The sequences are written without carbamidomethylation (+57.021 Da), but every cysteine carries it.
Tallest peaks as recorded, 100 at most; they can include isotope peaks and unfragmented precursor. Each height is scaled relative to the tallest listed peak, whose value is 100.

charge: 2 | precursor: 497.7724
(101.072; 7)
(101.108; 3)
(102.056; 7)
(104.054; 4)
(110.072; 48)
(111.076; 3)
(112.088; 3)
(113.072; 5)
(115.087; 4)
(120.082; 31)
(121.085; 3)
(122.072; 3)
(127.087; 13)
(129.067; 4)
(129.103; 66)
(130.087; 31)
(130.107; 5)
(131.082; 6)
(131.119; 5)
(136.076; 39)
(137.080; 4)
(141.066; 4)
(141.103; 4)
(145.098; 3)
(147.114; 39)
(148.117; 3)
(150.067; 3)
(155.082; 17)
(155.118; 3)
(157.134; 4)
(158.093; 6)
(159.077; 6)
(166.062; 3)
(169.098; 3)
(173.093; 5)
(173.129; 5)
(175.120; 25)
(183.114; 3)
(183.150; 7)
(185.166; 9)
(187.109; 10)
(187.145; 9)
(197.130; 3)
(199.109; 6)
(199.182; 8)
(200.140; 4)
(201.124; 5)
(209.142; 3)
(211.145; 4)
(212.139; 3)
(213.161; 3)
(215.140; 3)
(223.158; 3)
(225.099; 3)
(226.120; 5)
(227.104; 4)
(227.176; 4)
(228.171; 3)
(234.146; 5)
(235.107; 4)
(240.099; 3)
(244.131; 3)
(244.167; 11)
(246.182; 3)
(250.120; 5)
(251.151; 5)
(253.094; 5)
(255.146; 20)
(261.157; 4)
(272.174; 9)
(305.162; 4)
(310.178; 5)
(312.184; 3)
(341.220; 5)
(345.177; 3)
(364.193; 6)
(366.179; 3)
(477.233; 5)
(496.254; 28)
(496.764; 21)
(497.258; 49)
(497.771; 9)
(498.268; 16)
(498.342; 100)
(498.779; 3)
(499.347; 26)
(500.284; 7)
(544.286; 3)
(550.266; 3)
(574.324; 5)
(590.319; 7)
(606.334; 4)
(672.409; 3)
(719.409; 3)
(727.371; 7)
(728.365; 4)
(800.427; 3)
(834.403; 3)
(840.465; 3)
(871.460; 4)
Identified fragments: [(101.072, "immonium Q"), (101.108, "immonium K"), (110.072, "immonium H"), (111.076, "immonium H iso1"), (127.087, "a2"), (129.103, "y1-H2O"), (130.087, "y1-NH3"), (130.107, "y1-H2O iso1"), (147.114, "y1"), (148.117, "y1 iso1"), (155.082, "b2"), (234.146, "y2"), (345.177, "y3-NH3"), (364.193, "y6^2+"), (366.179, "int. HLD"), (477.233, "y4"), (497.771, "p^2+"), (590.319, "y5"), (727.371, "y6"), (840.465, "y7")]
Candidate: GPLHLDQSK (secure)
Formula: C43H71N13O14 | Explained intensity: 30% | Observed mass: 993.530 Da | Cleavage: one end was not made by the enzyme | Stretches of unproven order: G1-P2, D6-Q7

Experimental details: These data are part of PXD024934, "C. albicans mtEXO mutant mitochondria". In terms of species, the sample is from Candida albicans. Sample conditions: material: isolated mitochondria; extract: FASP trypsin digest. Digestion of the proteins employed trypsin. Mass spectrometer: LTQ Orbitrap Elite. Fragmentation method: HCD.